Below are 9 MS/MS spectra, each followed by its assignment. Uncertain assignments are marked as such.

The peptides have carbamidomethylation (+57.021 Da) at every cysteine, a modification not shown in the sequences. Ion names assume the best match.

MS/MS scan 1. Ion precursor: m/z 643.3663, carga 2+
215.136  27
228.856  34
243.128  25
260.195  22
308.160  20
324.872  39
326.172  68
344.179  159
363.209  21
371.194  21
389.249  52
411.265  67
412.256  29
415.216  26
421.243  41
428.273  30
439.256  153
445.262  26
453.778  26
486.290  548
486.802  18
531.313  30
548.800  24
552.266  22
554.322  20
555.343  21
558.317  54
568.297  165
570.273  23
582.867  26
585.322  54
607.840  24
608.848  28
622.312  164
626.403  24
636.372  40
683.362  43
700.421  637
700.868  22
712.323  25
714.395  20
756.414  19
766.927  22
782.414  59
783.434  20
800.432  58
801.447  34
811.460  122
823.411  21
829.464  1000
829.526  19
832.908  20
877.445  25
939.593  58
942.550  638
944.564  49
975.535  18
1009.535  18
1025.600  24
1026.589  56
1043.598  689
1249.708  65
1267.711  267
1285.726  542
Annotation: {"y6": 829.464, "y8": 1043.598, "y7": 942.550, "y5": 700.421, "y4": 486.290, "p": 1285.726, "b5-H2O": 568.297, "b3": 344.179, "b4-H2O": 439.256, "y6-H2O": 811.460, "b3-H2O": 326.172, "b6-H2O": 782.414, "b6": 800.432, "y8-NH3": 1026.589, "a2": 215.136, "y8-H2O": 1025.600, "int EK[hydroxyisobutyryl]PE": 570.273, "y2": 260.195}
Peptide call: ELTLEK[hydroxyisobutyryl]PELK - 90%
Mass error: +0.3 ppm | Share of listed intensity explained: 74% | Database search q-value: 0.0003 | Taxon: Mus musculus | Measured neutral mass: 1284.718 Da

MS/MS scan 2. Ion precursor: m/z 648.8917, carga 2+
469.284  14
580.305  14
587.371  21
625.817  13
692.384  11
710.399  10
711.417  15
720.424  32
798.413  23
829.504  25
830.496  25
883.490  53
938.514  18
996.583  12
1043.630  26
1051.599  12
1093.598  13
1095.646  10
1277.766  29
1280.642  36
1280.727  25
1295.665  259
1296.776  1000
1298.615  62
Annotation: {"p": 1296.776, "y5": 587.371, "b8": 938.514, "b9": 1051.599, "b6": 710.399}
Peptide call: LDAPK[hydroxyisobutyryl]VDLLVK - 35%
Measured neutral mass: 1295.769 Da

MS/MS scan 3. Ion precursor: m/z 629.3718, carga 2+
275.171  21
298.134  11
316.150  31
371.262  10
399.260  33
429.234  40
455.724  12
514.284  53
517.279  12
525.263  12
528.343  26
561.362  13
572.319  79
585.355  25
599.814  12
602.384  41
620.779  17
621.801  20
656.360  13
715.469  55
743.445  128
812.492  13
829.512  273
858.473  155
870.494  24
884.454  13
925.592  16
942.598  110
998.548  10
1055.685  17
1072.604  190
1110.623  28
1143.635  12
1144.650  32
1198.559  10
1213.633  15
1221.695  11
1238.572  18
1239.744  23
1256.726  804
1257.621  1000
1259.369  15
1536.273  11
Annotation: {"y6": 829.512, "y7": 942.598, "y5": 715.469, "y4": 602.384, "b4": 429.234, "b3": 316.150, "y8++": 528.343, "y4-NH3": 585.355, "b7": 870.494, "y2": 275.171, "y8": 1055.685, "y6-NH3": 812.492, "b6": 656.360, "b5-H2O": 525.263}
Peptide call: DSLINLK[hydroxyisobutyryl]IQK - 90%
Mass error: -3.9 ppm | Share of listed intensity explained: 20% | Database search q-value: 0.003 | Taxon: Mus musculus | Measured neutral mass: 1256.729 Da

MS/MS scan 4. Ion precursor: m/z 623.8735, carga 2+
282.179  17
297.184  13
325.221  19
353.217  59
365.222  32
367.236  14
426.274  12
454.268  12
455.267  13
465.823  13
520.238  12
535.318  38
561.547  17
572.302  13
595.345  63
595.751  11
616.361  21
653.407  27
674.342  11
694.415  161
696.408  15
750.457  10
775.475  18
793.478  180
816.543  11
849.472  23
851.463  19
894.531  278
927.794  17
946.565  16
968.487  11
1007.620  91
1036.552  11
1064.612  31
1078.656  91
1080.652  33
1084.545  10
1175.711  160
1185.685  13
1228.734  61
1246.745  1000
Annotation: {"p": 1246.745, "y7": 894.531, "y6": 793.478, "y5": 694.415, "y10": 1175.711, "y8": 1007.620, "y9": 1078.656, "y4": 595.345, "b4": 353.217, "b6-H2O": 535.318, "y6-H2O": 775.475, "int PAL": 282.179, "a5": 426.274, "b5": 454.268}
Peptide call: APALTVVSK[hydroxyisobutyryl]FK - 75% / APALTVVSKFK[hydroxyisobutyryl] - 15%
The doubt is over which residue is modified.
Taxon: Mus musculus | Measured neutral mass: 1245.732 Da

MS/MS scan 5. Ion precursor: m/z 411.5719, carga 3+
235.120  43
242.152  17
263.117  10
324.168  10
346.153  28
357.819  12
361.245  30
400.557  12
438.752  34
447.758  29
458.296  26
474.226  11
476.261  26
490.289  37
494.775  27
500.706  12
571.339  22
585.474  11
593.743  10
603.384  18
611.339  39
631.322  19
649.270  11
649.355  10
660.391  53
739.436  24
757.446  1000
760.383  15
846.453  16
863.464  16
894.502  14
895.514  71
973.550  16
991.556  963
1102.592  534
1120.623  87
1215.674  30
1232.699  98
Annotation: {"y6": 757.446, "y8": 991.556, "y9-NH3": 1102.592, "p": 1232.699, "y5": 660.391, "int PH": 235.120, "int PGLEK[hydroxyisobutyryl]": 611.339, "y3": 490.289, "y7-H2O++": 438.752, "y2": 361.245, "y7++": 447.758, "b4": 476.261, "y6-H2O": 739.436, "int PHPGLE": 631.322, "b2": 242.152, "y8-H2O": 973.550, "y7": 894.502}
Peptide call: LQPHPGLEK[hydroxyisobutyryl]K - 90%
Mass error: +1.1 ppm | Share of listed intensity explained: 86% | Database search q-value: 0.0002 | Taxon: Mus musculus | Measured neutral mass: 1231.694 Da

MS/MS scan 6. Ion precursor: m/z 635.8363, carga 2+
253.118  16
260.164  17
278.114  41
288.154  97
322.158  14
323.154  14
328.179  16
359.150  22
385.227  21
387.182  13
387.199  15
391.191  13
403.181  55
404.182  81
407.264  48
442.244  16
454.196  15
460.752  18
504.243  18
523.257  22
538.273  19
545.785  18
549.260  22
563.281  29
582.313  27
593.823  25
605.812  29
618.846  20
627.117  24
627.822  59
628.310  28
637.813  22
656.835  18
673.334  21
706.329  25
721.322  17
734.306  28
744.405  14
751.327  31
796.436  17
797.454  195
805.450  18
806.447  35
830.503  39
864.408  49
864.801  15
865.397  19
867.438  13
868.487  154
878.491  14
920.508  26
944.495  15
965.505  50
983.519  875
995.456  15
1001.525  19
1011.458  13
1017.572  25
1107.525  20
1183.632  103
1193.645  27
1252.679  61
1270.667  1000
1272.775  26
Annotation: {"p": 1270.667, "y8": 983.519, "y6": 797.454, "y7": 868.487, "y9": 1183.632, "b2": 288.154, "b3": 403.181, "y8-H2O": 965.505, "b7": 864.408, "y3": 407.264, "int YN": 278.114, "b6": 751.327, "b9-NH3": 1107.525}
Peptide call: SK[Lactyl]DAYNIFLK - 90%
Mass error: -1.9 ppm | Share of listed intensity explained: 70% | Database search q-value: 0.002 | Taxon: Mus musculus | Measured neutral mass: 1269.658 Da

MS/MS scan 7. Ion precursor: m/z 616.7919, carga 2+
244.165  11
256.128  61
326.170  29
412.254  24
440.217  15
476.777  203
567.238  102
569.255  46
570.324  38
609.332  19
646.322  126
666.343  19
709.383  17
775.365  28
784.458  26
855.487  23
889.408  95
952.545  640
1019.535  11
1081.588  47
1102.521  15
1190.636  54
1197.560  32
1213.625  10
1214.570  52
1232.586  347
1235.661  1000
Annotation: {"p": 1232.586, "y6": 646.322, "y8": 889.408, "b4-H2O": 569.255, "b2-H2O": 326.170, "y7": 775.365, "b3-H2O": 440.217}
Peptide call: EK[hydroxyisobutyryl]NEPEMAAK - 40%
Measured neutral mass: 1231.569 Da

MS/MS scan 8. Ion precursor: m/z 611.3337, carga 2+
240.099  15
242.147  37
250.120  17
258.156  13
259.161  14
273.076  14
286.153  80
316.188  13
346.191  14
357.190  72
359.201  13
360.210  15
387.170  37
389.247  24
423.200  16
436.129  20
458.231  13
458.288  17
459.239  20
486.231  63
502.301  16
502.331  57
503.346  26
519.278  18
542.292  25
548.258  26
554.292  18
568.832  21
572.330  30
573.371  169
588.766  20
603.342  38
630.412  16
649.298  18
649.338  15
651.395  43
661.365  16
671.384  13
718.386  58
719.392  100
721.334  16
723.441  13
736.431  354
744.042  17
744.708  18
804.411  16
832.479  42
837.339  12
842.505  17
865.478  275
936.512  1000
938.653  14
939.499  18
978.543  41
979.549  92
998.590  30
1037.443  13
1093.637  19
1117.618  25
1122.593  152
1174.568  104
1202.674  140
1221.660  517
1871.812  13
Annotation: {"y7": 936.512, "p": 1221.660, "y5": 736.431, "y6": 865.478, "y4": 573.371, "y8": 1122.593, "y5-NH3": 719.392, "b2": 286.153, "b3": 357.190, "b4": 486.231, "y3": 502.331, "y2": 389.247, "b5": 649.298, "y5-NH3++": 360.210, "a2": 258.156}
Peptide call: VWAEYALK[hydroxyisobutyryl]R - 90%
Mass error: -2.1 ppm | Share of listed intensity explained: 69% | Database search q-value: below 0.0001 | Taxon: Mus musculus | Measured neutral mass: 1220.653 Da

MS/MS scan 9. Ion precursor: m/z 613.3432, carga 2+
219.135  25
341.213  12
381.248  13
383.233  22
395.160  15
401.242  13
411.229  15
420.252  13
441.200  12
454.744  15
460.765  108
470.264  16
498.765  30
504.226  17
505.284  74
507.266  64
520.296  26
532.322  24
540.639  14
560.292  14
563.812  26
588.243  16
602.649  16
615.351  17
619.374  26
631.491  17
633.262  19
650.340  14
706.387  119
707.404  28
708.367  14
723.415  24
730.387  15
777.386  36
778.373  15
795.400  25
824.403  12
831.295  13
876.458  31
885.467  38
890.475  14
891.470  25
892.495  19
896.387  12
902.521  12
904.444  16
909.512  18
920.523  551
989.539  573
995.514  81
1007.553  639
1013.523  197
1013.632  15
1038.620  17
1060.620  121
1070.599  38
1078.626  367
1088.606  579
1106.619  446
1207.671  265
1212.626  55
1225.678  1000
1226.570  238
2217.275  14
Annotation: {"p": 1225.678, "b8": 1007.553, "b9-H2O": 1088.606, "b8-H2O": 989.539, "b7": 920.523, "b9": 1106.619, "a9": 1078.626, "y8": 1013.523, "b6": 706.387, "b7++": 460.765, "y8-H2O": 995.514, "y8++": 507.266, "y7": 885.467, "y5": 619.374, "y4": 520.296, "y9++": 563.812, "y2": 219.135, "b4": 470.264, "int VK[hydroxyisobutyryl]S": 401.242, "b7-H2O": 902.521, "b3": 341.213}
Peptide call: VLQEHVK[hydroxyisobutyryl]SVT - 90%
Mass error: +0.4 ppm | Share of listed intensity explained: 77% | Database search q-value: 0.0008 | Taxon: Mus musculus | Measured neutral mass: 1224.672 Da | Cleavage: one end was not made by the enzyme

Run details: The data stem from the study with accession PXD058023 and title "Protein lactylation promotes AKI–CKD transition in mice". Taxonomy: Mus musculus. Digestion protease: trypsin. Acquired on timsTOF Pro. The software merged each recognised isotope cluster into one peak at charge 1.